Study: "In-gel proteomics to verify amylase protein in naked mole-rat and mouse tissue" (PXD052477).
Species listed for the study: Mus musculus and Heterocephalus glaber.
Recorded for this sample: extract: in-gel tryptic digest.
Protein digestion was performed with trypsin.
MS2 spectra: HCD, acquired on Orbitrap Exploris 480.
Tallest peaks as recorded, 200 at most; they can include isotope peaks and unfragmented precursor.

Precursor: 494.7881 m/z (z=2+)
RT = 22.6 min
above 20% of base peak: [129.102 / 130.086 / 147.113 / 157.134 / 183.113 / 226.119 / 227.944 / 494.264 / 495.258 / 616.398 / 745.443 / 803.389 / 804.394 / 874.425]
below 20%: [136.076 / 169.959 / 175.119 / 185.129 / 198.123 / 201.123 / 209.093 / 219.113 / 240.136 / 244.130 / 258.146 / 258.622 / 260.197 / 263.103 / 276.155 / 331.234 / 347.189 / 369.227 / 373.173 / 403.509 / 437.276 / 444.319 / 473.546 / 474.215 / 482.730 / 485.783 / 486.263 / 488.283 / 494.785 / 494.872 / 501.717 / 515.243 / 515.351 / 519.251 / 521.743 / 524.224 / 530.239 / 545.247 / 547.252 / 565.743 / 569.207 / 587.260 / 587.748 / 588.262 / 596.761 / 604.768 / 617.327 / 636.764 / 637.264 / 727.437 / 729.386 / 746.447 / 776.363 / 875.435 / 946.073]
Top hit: DKETALAIK (secure)
Chemical formula: C43H77N11O15 | Error: +1.6 ppm | Bonds covered: 8 of 8 | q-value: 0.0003 | Protein match: Hyccin 2 (Hycc2, Q8C729) | Observed mass: 987.562 Da | Order not fixed by the main ion series: none
Ions assigned: 129.10: y1-H2O | 130.09: y1-NH3 | 147.11: y1 | 226.12: b2-H2O | 244.13: b2 | 260.20: y2 | 331.23: y3 | 373.17: b3 | 437.28: y8^2 | 444.32: y4 | 474.22: b4 | 485.78: prec-H2O^2 | 494.79: prec^2 | 515.35: y5 | 545.25: b5 | 616.40: y6 | 727.44: y7-H2O | 729.39: b7 | 745.44: y7 | 746.45: y7+i
Probably mixed in: LAGEEEALR, charge 2, m/z 494.26; its peaks: 175.12: y1 | 185.13: b2 | 488.28: y4 | 617.33: y5 | 803.39: y7 | 874.43: y8